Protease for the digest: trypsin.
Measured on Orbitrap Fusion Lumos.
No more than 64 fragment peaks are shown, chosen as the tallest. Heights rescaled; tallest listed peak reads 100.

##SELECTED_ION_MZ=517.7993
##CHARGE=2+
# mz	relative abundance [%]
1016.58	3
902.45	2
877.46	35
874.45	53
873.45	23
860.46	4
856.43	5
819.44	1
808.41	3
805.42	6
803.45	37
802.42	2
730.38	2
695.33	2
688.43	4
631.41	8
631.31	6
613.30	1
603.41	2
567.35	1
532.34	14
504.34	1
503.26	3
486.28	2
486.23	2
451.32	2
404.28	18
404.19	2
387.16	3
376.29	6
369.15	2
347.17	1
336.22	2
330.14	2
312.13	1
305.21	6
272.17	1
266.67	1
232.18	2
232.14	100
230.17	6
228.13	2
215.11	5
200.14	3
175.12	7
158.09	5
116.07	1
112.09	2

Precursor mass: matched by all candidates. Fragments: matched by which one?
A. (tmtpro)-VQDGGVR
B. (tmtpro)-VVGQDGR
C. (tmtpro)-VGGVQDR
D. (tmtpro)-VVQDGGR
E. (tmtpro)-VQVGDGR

Result: E, (tmtpro)-VQVGDGR.

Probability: 99%
Peak labels: 175.12 = y(1), 232.14 = y(2), 347.17 = y(3), 404.19 = y(4), 503.26 = y(5), 631.31 = y(6), 404.28 = b(1), 532.34 = b(2), 631.41 = b(3), 688.43 = b(4), 803.45 = b(5), 158.09 = y(1)-NH3, 215.11 = y(2)-NH3, 330.14 = y(3)-NH3, 387.16 = y(4)-NH3, 486.23 = y(5)-NH3, 613.30 = y(6)-H2O, 376.29 = a(1), 504.34 = a(2), 603.41 = a(3), 200.14 = int QV-CO, 228.13 = int QV, 112.09 = R-NH3 immonium, 305.21 = tag ion